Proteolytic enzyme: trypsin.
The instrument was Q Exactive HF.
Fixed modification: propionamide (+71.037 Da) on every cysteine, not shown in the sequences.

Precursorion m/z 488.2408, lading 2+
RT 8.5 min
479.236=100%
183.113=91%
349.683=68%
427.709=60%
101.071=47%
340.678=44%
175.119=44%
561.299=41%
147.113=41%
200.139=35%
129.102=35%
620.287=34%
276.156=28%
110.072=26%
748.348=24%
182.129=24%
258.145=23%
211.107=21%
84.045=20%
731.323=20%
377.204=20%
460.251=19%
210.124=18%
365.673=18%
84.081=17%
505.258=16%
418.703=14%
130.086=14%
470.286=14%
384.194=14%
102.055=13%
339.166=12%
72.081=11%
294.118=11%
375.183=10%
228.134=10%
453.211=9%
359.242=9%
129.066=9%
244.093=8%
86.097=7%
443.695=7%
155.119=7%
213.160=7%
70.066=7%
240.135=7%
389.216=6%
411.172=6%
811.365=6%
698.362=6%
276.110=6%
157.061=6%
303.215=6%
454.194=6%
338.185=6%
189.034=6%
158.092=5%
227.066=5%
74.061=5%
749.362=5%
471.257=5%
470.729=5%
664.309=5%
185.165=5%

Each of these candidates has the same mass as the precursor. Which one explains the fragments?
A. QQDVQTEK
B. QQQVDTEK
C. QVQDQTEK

Choice C (QVQDQTEK).

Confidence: 99%
Assignments: 72.081 [imm(V)], 74.061 [imm(T)], 84.045 [imm(E-18)], 84.081 [imm(K-17)], 101.071 [a1], 102.055 [imm(E)], 129.102 [y1-18], 130.086 [y1-17], 147.113 [y1], 200.139 [a2], 210.124 [b2-18], 211.107 [b2-17], 228.134 [b2], 244.093 [int(QD)], 258.145 [y2-18], 276.156 [y2], 338.185 [b3-18], 339.166 [b3-17], 365.673 [y6-18^2], 377.204 [y3], 453.211 [b4-18], 454.194 [b4-17], 479.236 [precursor-18^2], 505.258 [y4], 620.287 [y5], 731.323 [y6-17], 748.348 [y6], 811.365 [b7-18]